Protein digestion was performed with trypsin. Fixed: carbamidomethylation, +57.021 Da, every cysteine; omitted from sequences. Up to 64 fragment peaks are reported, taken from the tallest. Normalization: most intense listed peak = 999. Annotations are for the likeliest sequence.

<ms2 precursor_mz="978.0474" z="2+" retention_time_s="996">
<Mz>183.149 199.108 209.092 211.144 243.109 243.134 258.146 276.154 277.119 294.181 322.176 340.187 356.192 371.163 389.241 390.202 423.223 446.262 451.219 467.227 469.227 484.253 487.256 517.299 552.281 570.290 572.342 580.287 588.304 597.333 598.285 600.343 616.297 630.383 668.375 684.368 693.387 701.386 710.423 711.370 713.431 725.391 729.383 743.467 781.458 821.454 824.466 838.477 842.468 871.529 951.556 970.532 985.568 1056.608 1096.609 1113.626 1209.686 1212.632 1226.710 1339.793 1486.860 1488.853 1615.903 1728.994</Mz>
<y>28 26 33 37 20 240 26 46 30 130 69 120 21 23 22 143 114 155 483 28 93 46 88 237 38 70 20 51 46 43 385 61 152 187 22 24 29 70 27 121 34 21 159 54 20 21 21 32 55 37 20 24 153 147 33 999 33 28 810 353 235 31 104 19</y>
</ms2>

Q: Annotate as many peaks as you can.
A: 183.149: int PL-CO | 199.108: a2+ | 209.092: b2-H2O+ | 211.144: int PL | 243.109: int NQ | 243.134: int LE | 258.146: y2-H2O+ | 276.154: y2+ | 277.119: int EF | 322.176: b3-H2O+ | 340.187: b3+ | 356.192: int NQI | 389.241: y3+ | 390.202: int LEF | 446.262: y4+ | 451.219: b4-H2O+ | 469.227: b4+ | 487.256: int PLEF | 517.299: y5+ | 588.304: a5+ | 598.285: b5-H2O+ | 600.343: int PLEFI | 616.297: b5+ | 630.383: y6+ | 701.386: a6+ | 711.370: b6-H2O+ | 729.383: b6+ | 743.467: y7+ | 824.466: b7-H2O+ | 842.468: b7+ | 871.529: y8+ | 970.532: b9+ | 985.568: y9+ | 1056.608: y10+ | 1096.609: y11-NH3+ | 1113.626: y11+ | 1209.686: y12-NH3+ | 1212.632: b11+ | 1226.710: y12+ | 1339.793: y13+ | 1486.860: y14+ | 1615.903: y15+ | 1728.994: y16+

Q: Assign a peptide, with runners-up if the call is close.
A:
  EPLEFIIGANQIIAGLEK (confident, 99%)

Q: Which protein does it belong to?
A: Peptidyl-prolyl cis-trans isomerase (EGM89_04615, A0AB74KLW6, Helicobacter pylori), residues 35 to 52 (not unique: other genes encoding it, 18).